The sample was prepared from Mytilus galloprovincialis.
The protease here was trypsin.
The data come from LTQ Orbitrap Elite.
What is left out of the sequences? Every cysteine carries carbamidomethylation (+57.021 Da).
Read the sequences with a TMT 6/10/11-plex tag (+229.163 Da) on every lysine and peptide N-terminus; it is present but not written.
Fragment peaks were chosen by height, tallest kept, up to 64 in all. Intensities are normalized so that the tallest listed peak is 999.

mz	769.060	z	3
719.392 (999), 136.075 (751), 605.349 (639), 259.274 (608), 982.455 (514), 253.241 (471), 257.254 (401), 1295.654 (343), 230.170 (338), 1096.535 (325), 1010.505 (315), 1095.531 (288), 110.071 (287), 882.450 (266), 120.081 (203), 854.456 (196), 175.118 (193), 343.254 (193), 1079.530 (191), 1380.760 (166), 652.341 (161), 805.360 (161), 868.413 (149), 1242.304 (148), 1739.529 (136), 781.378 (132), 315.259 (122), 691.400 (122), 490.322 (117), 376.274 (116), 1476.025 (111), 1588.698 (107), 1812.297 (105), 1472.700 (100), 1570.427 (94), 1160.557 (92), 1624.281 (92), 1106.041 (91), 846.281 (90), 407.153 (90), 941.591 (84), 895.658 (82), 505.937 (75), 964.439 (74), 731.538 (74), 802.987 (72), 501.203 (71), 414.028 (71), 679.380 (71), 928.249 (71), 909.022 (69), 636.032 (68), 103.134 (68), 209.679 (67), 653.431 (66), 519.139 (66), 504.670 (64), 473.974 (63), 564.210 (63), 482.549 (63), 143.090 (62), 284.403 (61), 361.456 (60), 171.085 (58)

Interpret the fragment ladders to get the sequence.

The precursor appears at m/z 769.060 with charge 3+; its neutral mass is 2304.158 Da.

y fragments, read from the C-terminus, starting with one water and one proton (19.018):
y1 175.118: +156.100 = R
y ion 652.341: +477.223 = a gap of unknown composition
y ion 781.378: +129.037 = E
y ion 868.413: +87.035 = S
y ion 982.455: +114.042 = N
y ion 1095.531: +113.076 = L/I
y ion 1295.654: +200.123 = a gap consistent with L/I + S, or T + V
End of the y ladder to MH+: 1009.51 = a gap of unknown composition

b ladder, starting at 1.007 for a proton, read from the N-terminus:
b1 343.254: +342.247 = L/I with the terminal +229.16
b2 490.322: +147.068 = F
b3 605.349: +115.027 = D
b4 719.392: +114.043 = N
b5 882.450: +163.058 = Y
b6 1010.505: +128.055 = Q

The steps fix LFDNYQ[gap 200.123]LNSE[gap 477.223]R, where a mass stands for residues that they leave open. Each L may be isoleucine.

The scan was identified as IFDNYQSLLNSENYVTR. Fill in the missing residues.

200.123 = SL (calculated 200.116)
477.223 = NYVT (calculated 477.222)
Its calculated mass is 2304.159 Da, and the precursor gives 2304.158.

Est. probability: 99%
Identified fragments: 120.081: immonium F, 136.075: immonium Y, 175.118: y1, 230.170: cleaved tag, 315.259: a1, 343.254: b1, 407.153: int ENY, 490.322: b2, 605.349: b3, 652.341: y5, 719.392: b4, 781.378: y6, 854.456: a5, 868.413: y7, 882.450: b5, 964.439: y8-H2O, 982.455: y8, 1010.505: b6, 1079.530: b7-H2O, 1095.531: y9, 1096.535: y9 isotope, 1295.654: y11